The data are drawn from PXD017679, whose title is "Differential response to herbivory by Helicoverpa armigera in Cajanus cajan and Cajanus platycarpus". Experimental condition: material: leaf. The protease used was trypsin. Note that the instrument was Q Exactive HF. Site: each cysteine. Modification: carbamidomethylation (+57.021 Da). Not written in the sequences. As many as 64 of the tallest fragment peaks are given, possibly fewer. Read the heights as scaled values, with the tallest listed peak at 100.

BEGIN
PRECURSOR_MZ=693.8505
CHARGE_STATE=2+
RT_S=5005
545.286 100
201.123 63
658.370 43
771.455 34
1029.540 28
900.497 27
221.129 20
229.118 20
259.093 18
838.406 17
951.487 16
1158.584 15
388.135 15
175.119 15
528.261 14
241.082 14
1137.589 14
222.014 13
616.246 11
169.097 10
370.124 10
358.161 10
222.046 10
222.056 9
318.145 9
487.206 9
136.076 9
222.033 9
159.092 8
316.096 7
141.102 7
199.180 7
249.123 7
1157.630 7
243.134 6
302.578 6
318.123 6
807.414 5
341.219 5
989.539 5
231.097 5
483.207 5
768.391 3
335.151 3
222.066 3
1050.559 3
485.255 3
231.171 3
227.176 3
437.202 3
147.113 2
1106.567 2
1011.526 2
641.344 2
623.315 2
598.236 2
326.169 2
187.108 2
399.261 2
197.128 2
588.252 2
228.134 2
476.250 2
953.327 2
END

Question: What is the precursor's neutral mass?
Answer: The neutral mass is 1385.686 Da, from (m/z − 1.00728) × 2.

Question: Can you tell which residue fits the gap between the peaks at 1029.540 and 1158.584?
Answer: The difference is 129.044, which corresponds to glutamate (E), residue mass 129.043.

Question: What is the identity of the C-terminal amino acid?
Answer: R, that is, arginine.

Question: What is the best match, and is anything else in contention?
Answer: DIEEEIIPLCR
Posterior probability: 99%

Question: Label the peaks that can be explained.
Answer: y4 545.29; a2 201.12; y5 658.37; y6 771.46; y8 1029.54; y7 900.50; b2 229.12; internal-EE 259.09; y9 1158.58; internal-EEE 388.14; y1 175.12; y4-NH3 528.26; internal-EE-H2O 241.08; b5 616.25; internal-EEE-H2O 370.12; b3 358.16; b4 487.21; internal-II-CO 199.18; internal-IE 243.13; y2-NH3 318.12; internal-EE-CO 231.10; y2 335.15; internal-II 227.18; y8-H2O 1011.53; y5-NH3 641.34; b5-H2O 598.24; a5 588.25

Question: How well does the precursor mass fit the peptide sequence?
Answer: +0.3 ppm, based on a calculated m/z of 693.8503.